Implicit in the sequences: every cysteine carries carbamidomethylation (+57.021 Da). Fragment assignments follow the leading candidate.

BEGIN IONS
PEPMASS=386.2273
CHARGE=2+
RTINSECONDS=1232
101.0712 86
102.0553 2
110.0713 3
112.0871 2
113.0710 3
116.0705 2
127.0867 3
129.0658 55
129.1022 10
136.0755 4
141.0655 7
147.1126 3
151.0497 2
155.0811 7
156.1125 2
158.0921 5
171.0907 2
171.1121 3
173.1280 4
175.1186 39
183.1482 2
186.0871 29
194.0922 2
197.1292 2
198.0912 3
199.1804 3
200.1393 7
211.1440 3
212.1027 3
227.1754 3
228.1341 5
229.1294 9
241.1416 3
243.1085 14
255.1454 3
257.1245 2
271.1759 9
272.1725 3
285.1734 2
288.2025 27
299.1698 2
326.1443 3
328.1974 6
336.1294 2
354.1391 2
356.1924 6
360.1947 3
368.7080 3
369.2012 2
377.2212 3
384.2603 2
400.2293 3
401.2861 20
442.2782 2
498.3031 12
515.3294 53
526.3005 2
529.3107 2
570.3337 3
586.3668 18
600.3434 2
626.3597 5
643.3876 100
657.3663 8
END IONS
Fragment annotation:
mz,ion
643.39,y6
101.07,a2
129.07,b2
515.33,y4
175.12,y1
186.09,b3
288.20,y2
401.29,y3
586.37,y5
243.11,int. GAN
498.30,y4-NH3
271.18,y2-NH3
229.13,a4
200.14,int. NI-CO
356.19,int. GANI
158.09,a3
228.13,int. NI
626.36,y6-NH3
199.18,int. IL-CO
377.22,prec-H2O++
227.18,int. IL
112.09,R-NH3 immonium
257.12,b4
354.14,b5-NH3
384.26,y3-NH3
285.17,y5-NH3++
299.17,int. ANI
Peptide: GAGANILR
P(correct): 0.99
Formula: C32H58N12O10; Monoisotopic mass: 770.4399 Da; Explained intensity: 81%; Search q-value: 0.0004; Order not shown by the fragments: G1-A2

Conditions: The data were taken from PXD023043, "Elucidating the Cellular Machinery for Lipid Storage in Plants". The sample comes from Nicotiana benthamiana. Conditions of this sample: material: leaf GFP affinity capture eluate; extract: GFP-Trap pull-down, in-gel trypsin digest. Enzyme used for proteolysis: trypsin. The measurements were made on Q Exactive.